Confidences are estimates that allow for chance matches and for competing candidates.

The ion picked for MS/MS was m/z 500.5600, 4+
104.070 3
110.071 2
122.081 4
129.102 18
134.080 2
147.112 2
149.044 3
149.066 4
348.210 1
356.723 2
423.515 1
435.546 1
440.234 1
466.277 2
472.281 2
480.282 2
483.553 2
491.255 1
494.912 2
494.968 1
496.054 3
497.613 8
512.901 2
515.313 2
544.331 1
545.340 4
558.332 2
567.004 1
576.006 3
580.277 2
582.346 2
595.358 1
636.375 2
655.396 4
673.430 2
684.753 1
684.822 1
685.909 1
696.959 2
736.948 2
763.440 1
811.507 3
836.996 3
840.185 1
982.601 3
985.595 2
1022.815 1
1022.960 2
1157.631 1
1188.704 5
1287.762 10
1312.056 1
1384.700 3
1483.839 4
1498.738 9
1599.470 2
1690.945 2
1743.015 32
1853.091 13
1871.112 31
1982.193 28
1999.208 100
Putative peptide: KKAAGAGKVTKSAQKAQKAK (very strong, 99%)
Modified residues: none | Molecular formula: C86H159N29O25 | Calculated mass: 1998.2062 Da | Precursor error: +2.3 ppm | Share of listed intensity explained: 65% | Bonds covered: 11 of 19 | Order not fixed by the main ion series: A3-G5, G7-K8, S12-Q14, A16-A19
Peaks accounted for:
104.070 3 ?
110.071 2 ?
122.081 4 ?
129.102 18 b2(2+)
134.080 2 ?
147.112 2 y1
149.044 3 ?
149.066 4 ?
348.210 1 b8-17(2+)
356.723 2 b8(2+)
423.515 1 ?
435.546 1 ?
440.234 1 ?
466.277 2 ?
472.281 2 ?
480.282 2 y9(2+)
483.553 2 ?
491.255 1 ?
494.912 2 ?
494.968 1 ?
496.054 3 precursor-18(4+)
497.613 8 ?
512.901 2 ?
515.313 2 y15(3+)
544.331 1 y10(2+)
545.340 4 y5
558.332 2 ?
567.004 1 ?
576.006 3 ?
580.277 2 ?
582.346 2 ?
595.358 1 ?
636.375 2 ?
655.396 4 ?
673.430 2 y6
684.753 1 ?
684.822 1 ?
685.909 1 ?
696.959 2 ?
736.948 2 y14(2+)
763.440 1 ?
811.507 3 b9
836.996 3 ?
840.185 1 ?
982.601 3 ?
985.595 2 ?
1022.815 1 ?
1022.960 2 ?
1157.631 1 ?
1188.704 5 y11
1287.762 10 y12
1312.056 1 ?
1384.700 3 ?
1483.839 4 ?
1498.738 9 ?
1599.470 2 ?
1690.945 2 ?
1743.015 32 y18
1853.091 13 b19
1871.112 31 y19
1982.193 28 ?
1999.208 100 precursor

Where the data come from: Source species: Bos taurus. Peptides analyzed as is, no protease digest.